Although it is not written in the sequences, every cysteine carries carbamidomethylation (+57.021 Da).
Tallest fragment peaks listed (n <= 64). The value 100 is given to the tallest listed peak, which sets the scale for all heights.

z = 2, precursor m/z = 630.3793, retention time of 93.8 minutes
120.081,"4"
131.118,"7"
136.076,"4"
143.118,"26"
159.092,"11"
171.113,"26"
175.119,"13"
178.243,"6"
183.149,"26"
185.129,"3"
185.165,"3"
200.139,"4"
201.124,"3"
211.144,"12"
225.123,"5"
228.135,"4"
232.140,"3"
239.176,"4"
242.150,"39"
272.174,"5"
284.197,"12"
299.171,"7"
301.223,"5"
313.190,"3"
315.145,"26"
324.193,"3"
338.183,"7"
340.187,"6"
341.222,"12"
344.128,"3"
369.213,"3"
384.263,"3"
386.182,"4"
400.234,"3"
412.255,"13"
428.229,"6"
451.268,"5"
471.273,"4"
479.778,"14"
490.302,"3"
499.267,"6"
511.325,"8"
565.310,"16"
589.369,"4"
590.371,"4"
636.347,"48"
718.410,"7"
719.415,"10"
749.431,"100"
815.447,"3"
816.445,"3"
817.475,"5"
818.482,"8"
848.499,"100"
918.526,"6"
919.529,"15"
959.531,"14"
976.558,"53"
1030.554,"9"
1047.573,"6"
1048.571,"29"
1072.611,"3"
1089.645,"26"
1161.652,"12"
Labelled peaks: 136.076 immonium Y, 143.118 a2, 171.113 b2, 175.119 y1, 185.129 internal-IA, 200.139 internal-QV-CO, 228.135 internal-QV, 242.150 internal-LQ, 284.197 b3, 299.171 internal-IAN, 338.183 y2, 384.263 a4, 412.255 b4, 451.268 y3, 511.325 b5, 565.310 y4, 636.347 y5, 749.431 y6, 848.499 y7, 959.531 y8-NH3, 976.558 y8, 1072.611 y9-NH3, 1089.645 y9
Likeliest peptide: AVLQVIANLYR [99%]
PTMs: none
Calculated mass: 1258.7398 Da
Precursor mass error: +3.4 ppm

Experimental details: In terms of species, the sample is from Moorella thermoacetica ATCC 39073. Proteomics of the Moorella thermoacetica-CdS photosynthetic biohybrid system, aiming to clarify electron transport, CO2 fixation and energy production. Conditions of this sample: strain: ATCC 39073. enzyme=trypsin. Instrument: Orbitrap Fusion Lumos, HCD.